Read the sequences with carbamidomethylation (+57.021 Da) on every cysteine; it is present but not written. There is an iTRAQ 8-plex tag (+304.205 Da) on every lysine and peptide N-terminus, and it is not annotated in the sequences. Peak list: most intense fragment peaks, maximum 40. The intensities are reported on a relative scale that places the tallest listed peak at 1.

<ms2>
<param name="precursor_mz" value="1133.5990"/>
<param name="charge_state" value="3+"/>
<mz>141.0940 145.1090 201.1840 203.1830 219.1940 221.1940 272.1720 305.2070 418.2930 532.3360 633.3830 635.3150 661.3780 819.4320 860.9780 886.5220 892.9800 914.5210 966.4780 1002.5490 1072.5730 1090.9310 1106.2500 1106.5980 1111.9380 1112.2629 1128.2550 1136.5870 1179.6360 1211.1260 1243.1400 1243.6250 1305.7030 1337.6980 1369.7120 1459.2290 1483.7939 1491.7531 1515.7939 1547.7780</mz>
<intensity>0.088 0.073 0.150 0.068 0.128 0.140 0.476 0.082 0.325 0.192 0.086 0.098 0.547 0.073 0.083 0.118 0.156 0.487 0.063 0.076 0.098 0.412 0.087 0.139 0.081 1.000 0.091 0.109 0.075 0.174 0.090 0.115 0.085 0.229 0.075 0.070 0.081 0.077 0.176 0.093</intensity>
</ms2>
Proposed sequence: LNEPGVPVEM[+15.9949]LDTKDAVM[+15.9949]ALSFEPR, 90%
Bond coverage: 10 of 24; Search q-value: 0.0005; Protein: Translation initiation factor beta propellor-like domain-containing protein (PTTT1_LOCUS53453, A0A8J9TFC3); Protein's organism: Phaeodactylum tricornutum; Precursor neutral mass: 3397.775 Da; Order not shown by the fragments: P4-V6, P7-D12, T13-D15, A16-V17, A19-L20, S21-E23, P24-R25
Fragment ions:
y2 272.1720
b1 418.2930
b2 532.3360
a3 633.3830
y5 635.3150
b3 661.3780
y7 819.4320
y13-CH4SO++ 860.9780
y13++ 892.9800
b6 914.5210
y8 966.4780
y10-CH4SO 1072.5730
precursor-CH4SO+++ 1112.2629
y10 1136.5870
y19++ 1243.1400
y22++ 1369.7120

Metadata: Source species: Phaeodactylum tricornutum. Recorded for this sample: material: cells. Cleavage enzyme: trypsin. The peptides were measured on LTQ Orbitrap Velos.